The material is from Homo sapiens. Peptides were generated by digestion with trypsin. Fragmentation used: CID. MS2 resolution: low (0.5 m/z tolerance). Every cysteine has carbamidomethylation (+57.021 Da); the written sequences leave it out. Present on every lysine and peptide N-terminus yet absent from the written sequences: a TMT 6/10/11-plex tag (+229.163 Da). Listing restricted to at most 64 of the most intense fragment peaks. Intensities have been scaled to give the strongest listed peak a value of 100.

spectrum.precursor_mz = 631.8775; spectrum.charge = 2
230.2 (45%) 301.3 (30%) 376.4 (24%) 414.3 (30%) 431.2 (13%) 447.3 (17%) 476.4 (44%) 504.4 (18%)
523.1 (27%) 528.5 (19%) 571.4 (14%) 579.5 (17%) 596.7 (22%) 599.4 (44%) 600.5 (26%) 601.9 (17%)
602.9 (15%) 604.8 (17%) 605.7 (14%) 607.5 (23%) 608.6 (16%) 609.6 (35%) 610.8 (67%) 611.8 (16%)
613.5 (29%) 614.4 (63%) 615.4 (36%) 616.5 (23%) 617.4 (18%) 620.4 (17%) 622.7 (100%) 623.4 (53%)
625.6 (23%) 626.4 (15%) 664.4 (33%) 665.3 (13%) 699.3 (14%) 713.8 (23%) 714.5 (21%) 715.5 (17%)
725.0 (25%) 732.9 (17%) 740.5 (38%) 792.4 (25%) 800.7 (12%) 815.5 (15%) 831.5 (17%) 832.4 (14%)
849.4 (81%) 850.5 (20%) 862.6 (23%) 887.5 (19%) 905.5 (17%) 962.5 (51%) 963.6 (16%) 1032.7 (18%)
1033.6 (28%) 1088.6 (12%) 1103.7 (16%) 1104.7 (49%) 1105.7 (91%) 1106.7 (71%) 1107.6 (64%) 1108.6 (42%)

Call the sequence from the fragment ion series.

Taking the precursor at m/z 631.8775 with its charge of 2+, we get a neutral mass of 1261.740 Da.

y series read C-terminus first; origin at water plus a proton (19.018):
y1 376.4: +357.4 = K(+229.16)
y? 607.5: +231.1 = a gap that could be A + C(+57.02)
y? 664.4: +56.9 = G
y? 792.4: +128.0 = a gap that could be Q, or A + G
y? 849.4: +57.0 = G
y? 962.5: +113.1 = L/I
The last y ion falls 300.2 short of MH+, which corresponds to A with the terminal +229.16

b series, reading in from the N-terminus, initial value a proton (1.007):
b1 301.3: +300.3 = A with the terminal +229.16
b2 414.3: +113.0 = L/I
b? 528.5: +114.2 = perhaps N, or G + G
b? 599.4: +70.9 = A
b? 887.5: +288.1 = a gap that could be C(+57.02) + Q
End of the b ladder to MH+ - H2O: 357.2 = K(+229.16)

Between the cleavages of b 528.5 and y 792.4, by the precursor mass: 57.1 = G

The steps fix ALGGAG[gap 231.1]K, where a mass stands for residues that they leave open. Any L could be I.

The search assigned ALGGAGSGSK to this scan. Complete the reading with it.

SGS weighs 231.086, for the gap of 231.1.
The whole peptide comes to 1261.740 Da, against 1261.740 measured.

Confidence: 99%
Fragment assignments: 301.3 (b1), 376.4 (y1), 414.3 (b2), 528.5 (b4), 599.4 (b5), 607.5 (y4), 622.7 (precursor-H2O++), 664.4 (y5), 665.3 (y5 isotope), 792.4 (y7), 831.5 (y8-H2O), 849.4 (y8), 850.5 (y8 isotope), 887.5 (b9), 962.5 (y9), 963.6 (y9 isotope)